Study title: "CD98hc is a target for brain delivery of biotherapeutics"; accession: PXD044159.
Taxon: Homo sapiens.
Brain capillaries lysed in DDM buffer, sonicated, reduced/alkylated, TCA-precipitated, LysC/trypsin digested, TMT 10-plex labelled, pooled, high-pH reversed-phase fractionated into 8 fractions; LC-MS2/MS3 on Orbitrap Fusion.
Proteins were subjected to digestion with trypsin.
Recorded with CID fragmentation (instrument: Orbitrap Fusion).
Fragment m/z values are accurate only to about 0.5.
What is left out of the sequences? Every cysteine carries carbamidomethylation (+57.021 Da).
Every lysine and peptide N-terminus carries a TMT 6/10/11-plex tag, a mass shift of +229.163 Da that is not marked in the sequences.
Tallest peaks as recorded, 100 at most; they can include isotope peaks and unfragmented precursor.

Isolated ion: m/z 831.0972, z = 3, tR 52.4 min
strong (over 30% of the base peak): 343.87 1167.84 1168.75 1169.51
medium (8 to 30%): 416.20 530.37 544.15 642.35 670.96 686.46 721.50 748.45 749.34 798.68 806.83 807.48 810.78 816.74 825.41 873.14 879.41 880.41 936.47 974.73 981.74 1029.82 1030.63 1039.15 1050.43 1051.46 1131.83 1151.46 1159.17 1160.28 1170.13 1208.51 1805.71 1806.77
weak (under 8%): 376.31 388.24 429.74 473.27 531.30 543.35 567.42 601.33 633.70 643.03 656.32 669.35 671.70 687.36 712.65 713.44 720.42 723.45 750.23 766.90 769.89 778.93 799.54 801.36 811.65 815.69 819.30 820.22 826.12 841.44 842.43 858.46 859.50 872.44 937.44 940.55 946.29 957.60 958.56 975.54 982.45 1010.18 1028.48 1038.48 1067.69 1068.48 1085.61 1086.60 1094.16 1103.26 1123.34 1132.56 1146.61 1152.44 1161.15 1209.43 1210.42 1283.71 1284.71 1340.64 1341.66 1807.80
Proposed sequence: GEQGFMGNTGPTGAVGDRGPK
Est. probability: 0.99
Modified residues: only the fixed ones
Mass error: +0.3 ppm
Share of listed intensity explained: 48%
Cleavages seen: 17 of 20
Source protein: Collagen alpha-2(IV) chain (COL4A2, P08572)
Location: 1350-1370
Organism: Homo sapiens
Measured neutral mass: 2490.270 Da
Assignments:
ion	m/z
y4²⁺	343.87
y1	376.31
a2	388.24
b2	416.20
y6²⁺	429.74
y2	473.27
y3	530.37
y3+i	531.30
y9²⁺	543.35
b3	544.15
b4	601.33
y11²⁺	642.35
y12²⁺	670.96
y4	686.46
y4+i	687.36
a5	720.42
y13²⁺	721.50
b5	748.45
b5+i	749.34
y15²⁺	806.83
precursor-H2O³⁺	825.41
y6-NH3	841.44
y6-NH3+i	842.43
y6	858.46
y6+i	859.50
y16²⁺	872.44
b6	879.41
b6+i	880.41
b7	936.47
b7+i	937.44
y7-NH3	940.55
y7	957.60
y7+i	958.56
y18²⁺	974.73
b18²⁺	981.74
b19²⁺	1010.18
y19²⁺	1038.48
b8	1050.43
b8+i	1051.46
y9-H2O	1067.69
y9	1085.61
y9+i	1086.60
y20²⁺	1103.26
b9	1151.46
b9+i	1152.44
b10	1208.51
b10+i	1209.43
y11	1283.71
y11+i	1284.71
b17	1805.71
b17+i	1806.77